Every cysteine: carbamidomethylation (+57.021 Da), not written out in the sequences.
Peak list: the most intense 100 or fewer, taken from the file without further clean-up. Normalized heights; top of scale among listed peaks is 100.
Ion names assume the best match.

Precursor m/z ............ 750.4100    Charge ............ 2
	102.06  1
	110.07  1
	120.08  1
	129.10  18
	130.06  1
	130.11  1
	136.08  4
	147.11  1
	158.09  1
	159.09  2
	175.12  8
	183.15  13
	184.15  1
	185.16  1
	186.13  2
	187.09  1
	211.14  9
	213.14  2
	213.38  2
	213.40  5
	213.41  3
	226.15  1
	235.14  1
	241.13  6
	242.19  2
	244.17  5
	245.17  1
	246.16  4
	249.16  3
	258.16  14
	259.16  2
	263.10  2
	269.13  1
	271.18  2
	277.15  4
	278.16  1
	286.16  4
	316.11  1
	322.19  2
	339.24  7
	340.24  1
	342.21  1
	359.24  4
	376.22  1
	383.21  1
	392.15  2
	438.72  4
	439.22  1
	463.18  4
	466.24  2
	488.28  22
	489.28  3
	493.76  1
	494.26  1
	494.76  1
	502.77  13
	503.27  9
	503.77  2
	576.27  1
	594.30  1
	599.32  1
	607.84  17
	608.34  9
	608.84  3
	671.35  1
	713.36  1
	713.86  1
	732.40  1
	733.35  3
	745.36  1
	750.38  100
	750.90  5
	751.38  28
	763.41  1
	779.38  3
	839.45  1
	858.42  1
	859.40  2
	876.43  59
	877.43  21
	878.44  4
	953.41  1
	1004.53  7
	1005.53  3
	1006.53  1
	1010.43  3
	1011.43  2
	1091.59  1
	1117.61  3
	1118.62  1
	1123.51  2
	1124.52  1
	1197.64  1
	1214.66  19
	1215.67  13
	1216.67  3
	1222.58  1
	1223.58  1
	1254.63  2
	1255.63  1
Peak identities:
876.43,y(8)
877.43,y(8) iso1
1214.66,y(11)
607.84,y(11)^2+
258.16,a(2)
183.15,int PI-CO
502.77,y(9)^2+
1215.67,y(11) iso1
503.27,y(9)^2+ iso1
211.14,int PI
608.34,y(11)^2+ iso1
175.12,y(1)
1004.53,y(9)
339.24,int PIK
878.44,y(8) iso2
286.16,b(2)
438.72,y(8)^2+
1005.53,y(9) iso1
779.38,y(7)
608.84,y(11)^2+ iso2
1117.61,y(10)
1216.67,y(11) iso2
259.16,a(2) iso1
242.19,int IK
466.24,y(4)
859.40,y(8)-NH3
503.77,y(9)^2+ iso2
159.09,Imm-W
1118.62,y(10) iso1
158.09,y(1)-NH3
494.26,y(9)-NH3^2+
1197.64,y(11)-NH3
594.30,y(5)
340.24,int PIK iso1
383.21,b(3)
439.22,y(8)^2+ iso1
120.08,Imm-F
226.15,int KP
858.42,y(8)-H2O
184.15,int PI-CO iso1
1006.53,y(9) iso2
493.76,y(9)-H2O^2+
494.76,y(9)-NH3^2+ iso1
1091.59,b(10)
599.32,y(11)-NH3^2+
Leading candidate: WVPIKPGQQGFSR
Confidence in the match: 99%
Modifications: none
Molecular formula: C70H106N20O17
Calculated mass: 1498.8045 Da
Intensity explained: 50%
Bond coverage: 9 of 12
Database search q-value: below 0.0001
Residues the ladder does not order: W1-V2, G7-Q8, F11-S12

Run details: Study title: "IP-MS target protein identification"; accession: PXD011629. The sample: material: SDS-PAGE gel band of immunoprecipitate; treatment: immunoprecipitation with monoclonal antibody; extract: antibody pull-down, in-gel digest. Proteins were digested with trypsin. Precursor fragmentation: HCD.